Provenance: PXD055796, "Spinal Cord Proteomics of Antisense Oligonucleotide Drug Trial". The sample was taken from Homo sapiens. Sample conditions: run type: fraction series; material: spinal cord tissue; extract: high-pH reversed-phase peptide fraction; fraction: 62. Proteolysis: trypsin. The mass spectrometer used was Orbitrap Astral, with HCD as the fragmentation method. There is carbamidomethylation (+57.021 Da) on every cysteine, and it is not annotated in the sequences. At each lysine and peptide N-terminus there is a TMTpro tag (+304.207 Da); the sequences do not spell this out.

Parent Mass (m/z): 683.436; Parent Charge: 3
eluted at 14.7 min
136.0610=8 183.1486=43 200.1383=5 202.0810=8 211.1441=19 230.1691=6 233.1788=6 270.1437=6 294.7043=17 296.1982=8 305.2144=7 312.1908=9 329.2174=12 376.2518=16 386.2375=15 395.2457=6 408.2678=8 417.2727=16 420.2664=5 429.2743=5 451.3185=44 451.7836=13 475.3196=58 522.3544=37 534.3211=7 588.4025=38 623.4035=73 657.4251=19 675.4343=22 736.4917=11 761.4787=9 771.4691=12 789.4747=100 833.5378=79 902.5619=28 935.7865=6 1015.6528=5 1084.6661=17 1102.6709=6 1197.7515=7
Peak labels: b5 (789.4747), y5 (833.5378), y3 (623.4035), b2 (475.3196), y1 (451.3185), internal LP-CO (183.1486), b3 (588.4025), y2 (522.3544), b6 (902.5619), b4 (675.4343), b4-H2O (657.4251), internal LP (211.1441), b8-H2O (1084.6661), y5++ (417.2727), b1 (376.2518), b5-H2O (771.4691), y4 (736.4917), internal PIT (312.1908), a5 (761.4787), y5-H2O++ (408.2678), internal SN (202.0810), b9-H2O (1197.7515), intact tag (305.2144), b8 (1102.6709), b7 (1015.6528)
Best match: AVISNILSLPITAK (0.99)
Mods: only the fixed ones
Chemical formula: C82[13C]14H168N18[15N]4O25
Theoretical neutral mass: 2047.2902 Da
Explained intensity: 85%
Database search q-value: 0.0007
From protein: Tenascin-R (TNR, Q92752)
Species: Homo sapiens
Specificity: one end was not made by the enzyme
Order not fixed by the main ion series: none